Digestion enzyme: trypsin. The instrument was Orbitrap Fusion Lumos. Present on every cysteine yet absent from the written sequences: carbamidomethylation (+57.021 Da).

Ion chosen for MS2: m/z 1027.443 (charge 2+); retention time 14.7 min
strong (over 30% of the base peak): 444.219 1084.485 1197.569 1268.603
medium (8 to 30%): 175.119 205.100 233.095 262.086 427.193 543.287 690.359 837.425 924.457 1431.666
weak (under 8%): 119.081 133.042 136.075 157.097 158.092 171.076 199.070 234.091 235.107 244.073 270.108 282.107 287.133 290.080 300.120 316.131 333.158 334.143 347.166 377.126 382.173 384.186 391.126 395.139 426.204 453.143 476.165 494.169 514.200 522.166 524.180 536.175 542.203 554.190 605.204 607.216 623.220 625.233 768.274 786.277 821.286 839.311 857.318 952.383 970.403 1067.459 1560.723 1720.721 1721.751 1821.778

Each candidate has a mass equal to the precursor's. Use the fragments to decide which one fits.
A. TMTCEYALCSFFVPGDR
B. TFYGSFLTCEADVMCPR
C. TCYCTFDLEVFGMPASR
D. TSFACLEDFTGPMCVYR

Option A: TMTCEYALCSFFVPGDR.

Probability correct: 99%
Peak labels: imm. C(cam) (133.042), imm. Y (136.075), y1-NH3 (158.092), y1 (175.119), a2 (205.100), b2 (233.095), internal TC-CO (234.091), internal YA (235.107), internal TC-H2O (244.073), internal TC (262.086), internal PGD (270.108), internal CE (290.080), b3-H2O (316.131), b3 (334.143), y3 (347.166), internal CSF-H2O (377.126), internal SFF (382.173), internal TCE (391.126), internal CSF (395.139), y4-H2O (426.204), y4-NH3 (427.193), y4 (444.219), internal CEY (453.143), b4-H2O (476.165), b4 (494.169), internal MTCE (522.166), internal CEYA (524.180), internal CSFF (542.203), y5 (543.287), internal TCEY (554.190), b5-H2O (605.204), b5 (623.220), y6 (690.359), b6-H2O (768.274), b6 (786.277), y7 (837.425), b7-H2O (839.311), b7 (857.318), y8 (924.457), b8-H2O (952.383), b8 (970.403), y9-NH3 (1067.459), y9 (1084.485), y10 (1197.569), y11 (1268.603), y12 (1431.666), y13 (1560.723), y14 (1720.721), y15 (1821.778)